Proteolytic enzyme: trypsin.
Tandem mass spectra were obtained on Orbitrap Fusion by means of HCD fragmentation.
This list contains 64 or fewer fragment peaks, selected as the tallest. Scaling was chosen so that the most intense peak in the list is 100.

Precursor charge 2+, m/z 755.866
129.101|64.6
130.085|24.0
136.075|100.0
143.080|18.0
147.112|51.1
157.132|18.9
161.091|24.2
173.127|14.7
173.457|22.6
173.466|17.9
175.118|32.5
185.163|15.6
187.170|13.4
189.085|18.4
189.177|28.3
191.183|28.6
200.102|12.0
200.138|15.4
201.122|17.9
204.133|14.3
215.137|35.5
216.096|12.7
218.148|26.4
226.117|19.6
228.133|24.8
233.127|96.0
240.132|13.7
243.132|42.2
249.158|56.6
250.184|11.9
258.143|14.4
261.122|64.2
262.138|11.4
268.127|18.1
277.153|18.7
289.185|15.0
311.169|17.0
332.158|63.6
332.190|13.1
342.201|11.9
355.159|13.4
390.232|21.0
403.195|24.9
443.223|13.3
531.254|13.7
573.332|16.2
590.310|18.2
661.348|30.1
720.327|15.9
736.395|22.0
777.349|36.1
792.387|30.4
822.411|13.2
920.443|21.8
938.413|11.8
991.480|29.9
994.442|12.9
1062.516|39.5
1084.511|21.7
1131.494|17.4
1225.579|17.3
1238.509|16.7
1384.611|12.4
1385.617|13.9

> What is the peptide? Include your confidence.
1. STPYAAQMAAETAAK [almost certain, 99%]

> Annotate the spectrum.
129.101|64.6 y1-H2O
130.085|24.0 y1-NH3
136.075|100.0 imm Y
143.080|18.0 unassigned
147.112|51.1 y1
157.132|18.9 unassigned
161.091|24.2 a2
173.127|14.7 unassigned
173.457|22.6 unassigned
173.466|17.9 unassigned
175.118|32.5 unassigned
185.163|15.6 unassigned
187.170|13.4 unassigned
189.085|18.4 b2
189.177|28.3 unassigned
191.183|28.6 unassigned
200.102|12.0 unassigned
200.138|15.4 y2-H2O
201.122|17.9 y2-NH3
204.133|14.3 unassigned
215.137|35.5 unassigned
216.096|12.7 unassigned
218.148|26.4 y2
226.117|19.6 unassigned
228.133|24.8 unassigned
233.127|96.0 unassigned
240.132|13.7 unassigned
243.132|42.2 unassigned
249.158|56.6 unassigned
250.184|11.9 unassigned
258.143|14.4 a3
261.122|64.2 unassigned
262.138|11.4 unassigned
268.127|18.1 b3-H2O
277.153|18.7 unassigned
289.185|15.0 y3
311.169|17.0 unassigned
332.158|63.6 internal PYA
332.190|13.1 unassigned
342.201|11.9 unassigned
355.159|13.4 unassigned
390.232|21.0 y4
403.195|24.9 internal PYAA
443.223|13.3 unassigned
531.254|13.7 internal PYAAQ
573.332|16.2 unassigned
590.310|18.2 y6
661.348|30.1 y7
720.327|15.9 unassigned
736.395|22.0 unassigned
777.349|36.1 unassigned
792.387|30.4 y8
822.411|13.2 unassigned
920.443|21.8 y9
938.413|11.8 unassigned
991.480|29.9 y10
994.442|12.9 unassigned
1062.516|39.5 y11
1084.511|21.7 unassigned
1131.494|17.4 unassigned
1225.579|17.3 y12
1238.509|16.7 unassigned
1384.611|12.4 unassigned
1385.617|13.9 unassigned

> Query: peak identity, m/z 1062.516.
Ion y11 is the peak at m/z 1062.516: the last 11 residues (AAQMAAETAAK), charge 1+.